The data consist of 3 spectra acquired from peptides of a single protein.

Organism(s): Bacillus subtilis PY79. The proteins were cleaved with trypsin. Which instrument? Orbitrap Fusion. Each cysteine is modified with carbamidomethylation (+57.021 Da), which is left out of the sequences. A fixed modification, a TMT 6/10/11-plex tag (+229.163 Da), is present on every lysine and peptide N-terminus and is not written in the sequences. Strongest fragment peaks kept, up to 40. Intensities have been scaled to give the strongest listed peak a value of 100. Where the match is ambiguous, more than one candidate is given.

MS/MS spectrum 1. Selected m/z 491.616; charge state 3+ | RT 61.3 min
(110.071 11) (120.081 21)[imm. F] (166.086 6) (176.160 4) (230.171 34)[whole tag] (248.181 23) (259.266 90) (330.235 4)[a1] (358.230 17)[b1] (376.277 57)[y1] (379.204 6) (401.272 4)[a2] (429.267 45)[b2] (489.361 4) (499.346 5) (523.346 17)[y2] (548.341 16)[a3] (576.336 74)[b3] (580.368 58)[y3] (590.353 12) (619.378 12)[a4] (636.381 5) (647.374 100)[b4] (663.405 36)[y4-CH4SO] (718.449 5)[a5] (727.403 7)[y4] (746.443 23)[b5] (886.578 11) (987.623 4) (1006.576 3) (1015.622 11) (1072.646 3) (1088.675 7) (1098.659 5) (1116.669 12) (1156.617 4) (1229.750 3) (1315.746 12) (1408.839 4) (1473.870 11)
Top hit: QAFAVM[Oxidation]GFK (prob. 99%)

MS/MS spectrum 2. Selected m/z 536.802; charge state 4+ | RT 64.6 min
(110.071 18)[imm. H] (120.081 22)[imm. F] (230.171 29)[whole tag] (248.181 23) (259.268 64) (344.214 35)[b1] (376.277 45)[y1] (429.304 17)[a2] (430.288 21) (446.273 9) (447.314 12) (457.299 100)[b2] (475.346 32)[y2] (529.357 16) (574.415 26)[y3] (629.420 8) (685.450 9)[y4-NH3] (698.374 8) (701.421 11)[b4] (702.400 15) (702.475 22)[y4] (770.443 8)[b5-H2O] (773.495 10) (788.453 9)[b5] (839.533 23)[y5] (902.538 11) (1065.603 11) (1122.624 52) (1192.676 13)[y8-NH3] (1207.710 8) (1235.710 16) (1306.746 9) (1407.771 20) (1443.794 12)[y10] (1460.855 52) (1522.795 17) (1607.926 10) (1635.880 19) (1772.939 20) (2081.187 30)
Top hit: NLPFSFQNQHQVVK (prob. 90%)

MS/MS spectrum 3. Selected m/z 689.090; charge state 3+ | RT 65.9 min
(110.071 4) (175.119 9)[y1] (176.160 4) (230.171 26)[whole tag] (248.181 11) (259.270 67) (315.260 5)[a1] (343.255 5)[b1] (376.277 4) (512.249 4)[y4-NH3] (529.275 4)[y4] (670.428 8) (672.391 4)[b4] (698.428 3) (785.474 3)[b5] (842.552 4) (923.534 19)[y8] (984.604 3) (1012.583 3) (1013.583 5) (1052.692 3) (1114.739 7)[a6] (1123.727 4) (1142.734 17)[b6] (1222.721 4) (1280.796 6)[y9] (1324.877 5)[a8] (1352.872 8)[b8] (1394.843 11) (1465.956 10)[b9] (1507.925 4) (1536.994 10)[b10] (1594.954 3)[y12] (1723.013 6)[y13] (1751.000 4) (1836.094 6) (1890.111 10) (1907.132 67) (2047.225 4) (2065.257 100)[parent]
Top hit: IQNSIKPLLAPQER (prob. 99%)
Another precursor seems to contribute: TGPKPIAVGDLPVSVR, 3+, precursor 688.76. Ions: 670.428 (y6), 842.552 (b4), 1012.583 (y10), 1052.692 (b6), 1123.727 (b7), 1222.721 (y12), 1394.843 (b10), 1507.925 (b11)

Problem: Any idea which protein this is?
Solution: Putative cysteine ligase BshC (bshC, P55342).

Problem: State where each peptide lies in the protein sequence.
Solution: QAFAVMGFK (362-370), IQNSIKPLLAPQER (491-504), NLPFSFQNQHQVVK (525-538).

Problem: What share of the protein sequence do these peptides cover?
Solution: 7% (37 of 539 residues).